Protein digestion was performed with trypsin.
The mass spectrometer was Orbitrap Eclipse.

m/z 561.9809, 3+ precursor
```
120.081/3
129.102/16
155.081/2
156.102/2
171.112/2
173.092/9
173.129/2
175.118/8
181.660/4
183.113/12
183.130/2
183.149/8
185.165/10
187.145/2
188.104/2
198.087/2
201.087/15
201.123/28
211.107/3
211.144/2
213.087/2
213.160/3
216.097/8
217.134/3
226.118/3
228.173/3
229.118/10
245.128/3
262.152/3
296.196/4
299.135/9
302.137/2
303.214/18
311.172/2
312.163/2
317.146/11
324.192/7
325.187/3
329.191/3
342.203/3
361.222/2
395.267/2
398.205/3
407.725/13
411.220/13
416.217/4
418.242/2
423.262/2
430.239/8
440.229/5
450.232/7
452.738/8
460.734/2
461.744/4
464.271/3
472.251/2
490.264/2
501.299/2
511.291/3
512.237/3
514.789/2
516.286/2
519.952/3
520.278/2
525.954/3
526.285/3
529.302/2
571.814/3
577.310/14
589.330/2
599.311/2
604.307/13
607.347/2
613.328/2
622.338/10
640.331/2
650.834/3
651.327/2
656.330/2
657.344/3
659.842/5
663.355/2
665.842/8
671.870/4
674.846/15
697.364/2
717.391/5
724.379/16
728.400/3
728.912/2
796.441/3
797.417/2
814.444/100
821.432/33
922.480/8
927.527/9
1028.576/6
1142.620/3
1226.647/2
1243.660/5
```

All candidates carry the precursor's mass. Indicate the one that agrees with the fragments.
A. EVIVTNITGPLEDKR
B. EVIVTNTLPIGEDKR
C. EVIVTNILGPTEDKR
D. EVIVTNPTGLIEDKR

Answer: B

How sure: 99%
Assigned peaks: y7 at 814.444; a2 at 201.123; y2 at 303.214; y7++ at 407.725; y5 at 604.307; int(TNT) at 317.146; y11++ at 622.338; b2 at 229.118; int(VI-CO) at 185.165; y8 at 927.527; int(TNT-H2O) at 299.135; int(TN) at 216.097; int(LP-CO) at 183.149; y1 at 175.118; b3-H2O at 324.192; y9 at 1028.576; y6 at 717.391; y11 at 1243.660; y12++ at 671.870; int(VTNT) at 416.217; int(VI) at 213.160; b2-H2O at 211.107; y10 at 1142.620; b3 at 342.203; int(PIGED) at 512.237; y10++ at 571.814; y8++ at 464.271; y7-H2O at 796.441; int(TN-H2O) at 198.087; y7-NH3 at 797.417; y3 at 418.242; int(PIGEDK) at 640.331; int(LP) at 211.144; int(IG) at 171.112; y12-NH3++ at 663.355; y11-NH3 at 1226.647; int(TN-CO) at 188.104; b4-H2O at 423.262; y11-H2O++ at 613.328; y9++ at 514.789
Likely also present: AETPFFTGPR, 2+, precursor 561.78. Ions: b2 at 201.087; b3 at 302.137; y3 at 329.191; y4 at 430.239; y5 at 577.310; y6 at 724.379; y7 at 821.432; y8 at 922.480